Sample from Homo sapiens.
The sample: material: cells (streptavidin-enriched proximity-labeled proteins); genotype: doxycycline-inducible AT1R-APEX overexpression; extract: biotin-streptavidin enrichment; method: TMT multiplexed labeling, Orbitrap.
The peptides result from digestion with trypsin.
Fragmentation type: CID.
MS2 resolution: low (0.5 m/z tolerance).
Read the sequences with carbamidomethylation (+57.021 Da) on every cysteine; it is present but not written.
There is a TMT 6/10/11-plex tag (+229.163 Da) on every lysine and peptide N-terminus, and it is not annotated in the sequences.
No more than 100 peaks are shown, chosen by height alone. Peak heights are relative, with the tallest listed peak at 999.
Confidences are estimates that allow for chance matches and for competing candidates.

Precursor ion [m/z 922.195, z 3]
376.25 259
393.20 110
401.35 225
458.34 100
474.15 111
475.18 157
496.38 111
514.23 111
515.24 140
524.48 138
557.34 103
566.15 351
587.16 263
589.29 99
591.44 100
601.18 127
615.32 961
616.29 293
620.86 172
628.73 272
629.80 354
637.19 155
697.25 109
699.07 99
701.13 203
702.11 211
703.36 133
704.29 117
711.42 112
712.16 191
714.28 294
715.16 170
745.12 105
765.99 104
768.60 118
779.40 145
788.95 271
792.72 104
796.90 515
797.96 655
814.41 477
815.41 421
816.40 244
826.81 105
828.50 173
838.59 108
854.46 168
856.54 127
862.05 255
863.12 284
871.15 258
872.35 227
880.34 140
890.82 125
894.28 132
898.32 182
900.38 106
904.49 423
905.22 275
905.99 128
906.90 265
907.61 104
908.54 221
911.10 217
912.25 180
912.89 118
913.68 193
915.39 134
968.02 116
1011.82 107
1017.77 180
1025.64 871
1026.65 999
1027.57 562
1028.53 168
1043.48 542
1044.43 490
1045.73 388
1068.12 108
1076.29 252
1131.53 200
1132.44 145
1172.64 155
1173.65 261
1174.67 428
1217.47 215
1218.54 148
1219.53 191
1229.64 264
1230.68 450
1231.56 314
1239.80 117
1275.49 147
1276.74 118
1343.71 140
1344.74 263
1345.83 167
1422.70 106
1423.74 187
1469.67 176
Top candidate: MILNLTQSSGFNGFTPLVTLLLR, probability 0.99
PTMs: only the fixed ones | Formula: C124[13C]4H211N30[15N]O34S | Monoisotopic mass: 2763.5560 Da | Bonds covered: 11 of 22 | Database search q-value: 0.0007 | Source protein: E3 ubiquitin-protein ligase HUWE1 (HUWE1, Q7Z6Z7) | Location: 1803-1825 | Taxon: Homo sapiens | Neutral mass: 2763.563 Da
Fragment annotation: 474.15 [b2], 514.23 [y4], 615.32 [y5], 616.29 [y5 M+1], 711.42 [b11++], 714.28 [y6], 715.16 [y6 M+1], 768.60 [b12++], 796.90 [b13++], 814.41 [b5], 915.39 [b6], 1025.64 [y9], 1043.48 [b7], 1172.64 [y10], 1229.64 [y11], 1343.71 [y12]